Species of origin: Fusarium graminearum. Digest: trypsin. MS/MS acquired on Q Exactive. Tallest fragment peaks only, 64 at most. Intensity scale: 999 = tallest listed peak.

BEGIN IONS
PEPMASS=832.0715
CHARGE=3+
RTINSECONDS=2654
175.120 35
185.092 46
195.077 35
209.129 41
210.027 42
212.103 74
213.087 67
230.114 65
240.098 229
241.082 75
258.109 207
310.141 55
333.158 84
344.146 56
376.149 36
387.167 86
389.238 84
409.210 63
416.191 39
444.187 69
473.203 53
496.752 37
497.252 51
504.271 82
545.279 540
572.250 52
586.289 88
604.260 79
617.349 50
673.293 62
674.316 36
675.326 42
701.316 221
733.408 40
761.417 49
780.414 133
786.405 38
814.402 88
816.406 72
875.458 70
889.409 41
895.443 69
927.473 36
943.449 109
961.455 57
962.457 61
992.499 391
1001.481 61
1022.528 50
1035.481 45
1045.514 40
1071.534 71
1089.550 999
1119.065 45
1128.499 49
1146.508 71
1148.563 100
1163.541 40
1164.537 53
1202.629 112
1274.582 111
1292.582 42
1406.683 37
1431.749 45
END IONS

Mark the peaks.
389.238 = y3 +LEK | 504.271 = y4 +D | 617.349 = y5 +I | 780.414 = y6 +Y | 895.443 = y7 +D | 992.499 = y8 +P | 496.752 = y8^2 | 1089.550 = y9 +P | 545.279 = y9^2 | 1202.629 = y10 +L | 1431.749 = y12 +TQ | 1045.514 = y18^2 | 1119.065 = y19^2 +F | 258.109 = b2 +EQ | 1164.537 = b10 | 1292.582 = b11 +Q | 1071.534 = y9-H2O | 240.098 = b2-H2O | 241.082 = b2-NH3 | 387.167 = b3-H2O | 444.187 = b4-H2O | 572.250 = b5-H2O | 673.293 = b6-H2O | 1146.508 = b10-H2O | 1274.582 = b11-H2O | 230.114 = a2 | 185.092 = PD-CO internal | 213.087 = PD internal | 310.141 = PPD internal | 333.158 = QFG internal | 376.149 = PDY internal | 473.203 = PPDY internal | 586.289 = PPDYI internal | 604.260 = PDYID internal | 701.316 = PPDYID internal

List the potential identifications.
1. EQFGQTEDKTQLPPDYIDLEK 99%

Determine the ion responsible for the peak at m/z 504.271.
You are looking at y4 at m/z 504.271, which corresponds to the last 4 residues (DLEK), charge 1+.